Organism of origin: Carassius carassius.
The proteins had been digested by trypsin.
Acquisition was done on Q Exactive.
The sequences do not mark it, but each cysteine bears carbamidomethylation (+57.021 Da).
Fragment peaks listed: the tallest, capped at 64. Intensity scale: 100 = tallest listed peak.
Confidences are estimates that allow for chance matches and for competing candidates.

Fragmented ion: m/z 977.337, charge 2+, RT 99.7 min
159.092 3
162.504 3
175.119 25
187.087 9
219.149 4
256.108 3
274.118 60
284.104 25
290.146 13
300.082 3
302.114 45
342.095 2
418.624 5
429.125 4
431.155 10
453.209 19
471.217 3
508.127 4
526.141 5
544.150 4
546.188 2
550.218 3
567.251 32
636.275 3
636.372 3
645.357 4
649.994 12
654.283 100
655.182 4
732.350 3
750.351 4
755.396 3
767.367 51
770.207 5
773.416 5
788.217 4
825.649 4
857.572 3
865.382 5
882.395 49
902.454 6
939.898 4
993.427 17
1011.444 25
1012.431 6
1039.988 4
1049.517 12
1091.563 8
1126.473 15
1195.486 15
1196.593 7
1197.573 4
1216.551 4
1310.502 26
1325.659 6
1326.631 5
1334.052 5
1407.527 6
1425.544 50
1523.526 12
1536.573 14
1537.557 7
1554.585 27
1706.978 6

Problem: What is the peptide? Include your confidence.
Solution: {"DWEDDS[Phospho]DEDLSNYDR": 0.99}

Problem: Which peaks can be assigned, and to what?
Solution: {"159.092": "imm. W", "175.119": "y1", "274.118": "a2", "284.104": "b2-H2O", "290.146": "y2", "302.114": "b2", "431.155": "b3", "453.209": "y3", "546.188": "b4", "567.251": "y4", "636.275": "y5-H2O", "654.283": "y5", "750.351": "y6-NH3", "767.367": "y6", "882.395": "y7", "993.427": "y8-H2O", "1011.444": "y8", "1126.473": "y9", "1195.486": "y10-H3PO4", "1310.502": "y11-H3PO4", "1425.544": "y12-H3PO4", "1523.526": "y12", "1554.585": "y13-H3PO4"}

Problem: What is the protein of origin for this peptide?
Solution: Prostaglandin E synthase 3 (LOC113070279, A0A6P6MSD0, Carassius auratus), residues 112 to 126.